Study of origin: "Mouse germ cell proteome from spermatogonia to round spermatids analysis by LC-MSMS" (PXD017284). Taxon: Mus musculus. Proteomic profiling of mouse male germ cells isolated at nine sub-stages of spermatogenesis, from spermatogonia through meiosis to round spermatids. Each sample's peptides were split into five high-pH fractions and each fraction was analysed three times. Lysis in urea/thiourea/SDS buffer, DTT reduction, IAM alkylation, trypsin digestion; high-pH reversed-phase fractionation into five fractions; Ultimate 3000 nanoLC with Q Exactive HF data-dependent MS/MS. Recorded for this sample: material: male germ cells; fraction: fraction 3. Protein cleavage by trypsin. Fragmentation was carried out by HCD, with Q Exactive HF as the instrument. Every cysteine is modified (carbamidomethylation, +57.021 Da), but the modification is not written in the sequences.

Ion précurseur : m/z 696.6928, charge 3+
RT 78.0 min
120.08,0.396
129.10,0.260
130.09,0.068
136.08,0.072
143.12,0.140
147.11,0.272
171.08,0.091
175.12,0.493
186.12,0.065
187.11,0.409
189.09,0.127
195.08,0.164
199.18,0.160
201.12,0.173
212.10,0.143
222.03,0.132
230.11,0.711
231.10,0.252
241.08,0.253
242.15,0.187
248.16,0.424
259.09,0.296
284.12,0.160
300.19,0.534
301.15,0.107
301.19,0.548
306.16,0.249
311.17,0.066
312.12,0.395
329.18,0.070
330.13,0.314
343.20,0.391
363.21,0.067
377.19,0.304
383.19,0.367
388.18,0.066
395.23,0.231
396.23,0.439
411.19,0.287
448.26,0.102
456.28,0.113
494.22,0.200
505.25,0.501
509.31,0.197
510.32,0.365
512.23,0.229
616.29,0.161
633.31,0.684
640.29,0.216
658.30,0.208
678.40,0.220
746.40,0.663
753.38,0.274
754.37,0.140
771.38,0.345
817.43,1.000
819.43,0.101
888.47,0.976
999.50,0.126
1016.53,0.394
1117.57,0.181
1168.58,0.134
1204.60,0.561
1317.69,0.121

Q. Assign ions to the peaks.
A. y1 = 175.12 | y2 = 306.16 | y3 = 377.19 | y4 = 505.25 | y5 = 633.31 | y6 = 746.40 | y7 = 817.43 | y8 = 888.47 | y9 = 1016.53 | y10 = 1117.57 | y11 = 1204.60 | y12 = 1317.69 | b2 = 259.09 | b3 = 330.13 | b6 = 658.30 | b7 = 771.38 | y5-NH3 = 616.29 | y9-NH3 = 999.50 | b2-H2O = 241.08 | b3-H2O = 312.12 | b4-H2O = 411.19 | b5-H2O = 512.23 | b6-H2O = 640.29 | b7-H2O = 753.38 | a2 = 231.10 | int ST-H2O = 171.08 | int ST = 189.09 | int VT = 201.12 | int TQ-H2O = 212.10 | int TQ = 230.11 | int QL = 242.15 | int TQA = 301.15 | int VTQ-H2O = 311.17 | int VTQ = 329.18 | int TQL = 343.20 | int STQA = 388.18 | int TQLI = 456.28

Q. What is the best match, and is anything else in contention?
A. EEAVTQLISTQAALQQAMR, 99%

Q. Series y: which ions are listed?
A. y1, y2, y3, y4, y5, y6, y7, y8, y9, y10, y11 and y12.